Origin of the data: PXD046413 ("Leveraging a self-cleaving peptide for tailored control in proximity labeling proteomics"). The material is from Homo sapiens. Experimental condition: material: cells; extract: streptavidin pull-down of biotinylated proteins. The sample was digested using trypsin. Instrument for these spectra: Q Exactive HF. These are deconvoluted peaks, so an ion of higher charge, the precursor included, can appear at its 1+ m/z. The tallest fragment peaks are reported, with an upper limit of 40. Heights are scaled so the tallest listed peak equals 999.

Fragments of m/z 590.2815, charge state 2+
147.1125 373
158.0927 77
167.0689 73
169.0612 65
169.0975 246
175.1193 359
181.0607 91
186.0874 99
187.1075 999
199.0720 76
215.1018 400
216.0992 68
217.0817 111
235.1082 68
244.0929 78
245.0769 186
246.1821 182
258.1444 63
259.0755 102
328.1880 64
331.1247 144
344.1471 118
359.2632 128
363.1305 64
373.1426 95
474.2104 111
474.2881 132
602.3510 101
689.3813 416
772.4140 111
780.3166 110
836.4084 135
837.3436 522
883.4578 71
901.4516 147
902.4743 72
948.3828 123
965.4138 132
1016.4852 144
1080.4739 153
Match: VDEM(+15.99)SQDIVK
Estimated probability: 0.99
Mods: oxidation on M4
Chemical formula: C48H82N12O20S
Mass error: -0.4 ppm
From protein: Eukaryotic translation initiation factor 3 subunit H (EIF3H, O15372)
Protein positions: 250-259
Taxon: Homo sapiens
Order not shown by the fragments: none
Marked peaks:
| m/z | ion |
|---|---|
| 187.11 | a2 |
| 689.38 | y6 |
| 215.10 | b2 |
| 147.11 | y1 |
| 245.08 | DE internal |
| 246.18 | y2 |
| 1080.47 | y9 |
| 1016.49 | y9-CH4SO |
| 331.12 | SQD internal |
| 836.41 | y7 |
| 474.29 | y4 |
| 359.26 | y3 |
| 344.15 | b3 |
| 772.41 | y7-CH4SO |
| 217.08 | DE-CO internal |
| 602.35 | y5 |
| 244.09 | QD internal |
| 216.10 | SQ internal |
| 328.19 | DIV internal |
| 363.13 | M(+15.99)SQ internal |